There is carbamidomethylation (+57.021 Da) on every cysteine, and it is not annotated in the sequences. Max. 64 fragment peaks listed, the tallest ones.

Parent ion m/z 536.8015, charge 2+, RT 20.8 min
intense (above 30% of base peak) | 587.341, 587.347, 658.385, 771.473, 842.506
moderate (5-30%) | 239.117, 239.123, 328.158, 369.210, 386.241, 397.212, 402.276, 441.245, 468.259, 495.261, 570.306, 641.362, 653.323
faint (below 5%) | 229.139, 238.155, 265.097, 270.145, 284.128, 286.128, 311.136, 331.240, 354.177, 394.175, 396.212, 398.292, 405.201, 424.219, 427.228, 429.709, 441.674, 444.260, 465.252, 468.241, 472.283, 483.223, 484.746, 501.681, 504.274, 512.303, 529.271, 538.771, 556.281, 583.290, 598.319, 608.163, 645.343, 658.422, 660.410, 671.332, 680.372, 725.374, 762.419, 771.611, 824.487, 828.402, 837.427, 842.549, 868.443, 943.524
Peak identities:
284.128: b3-H2O
331.240: y3
386.241: y8^2+
397.212: b4-H2O
402.276: y4
468.241: b5-H2O
472.283: y10^2+
587.347: y6
641.362: y7-NH3
653.323: b7-H2O
658.385: y7
671.332: b7
771.473: y8
842.506: y9
Best hit: ETALANAAIAK
Probability correct: 99%
Calculated monoisotopic mass: 1071.5924 Da
Matched intensity: 54%
Bonds covered: 7 of 10
Taxon: Caulobacter vibrioides
Measured neutral mass: 1071.588 Da
Stretches of unproven order: N6-A7, I9-K11

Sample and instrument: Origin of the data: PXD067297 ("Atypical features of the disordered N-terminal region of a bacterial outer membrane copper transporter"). Species of origin: Caulobacter vibrioides NA1000. Digestion protease: trypsin. The experiment used timsTOF Pro as its mass spectrometer.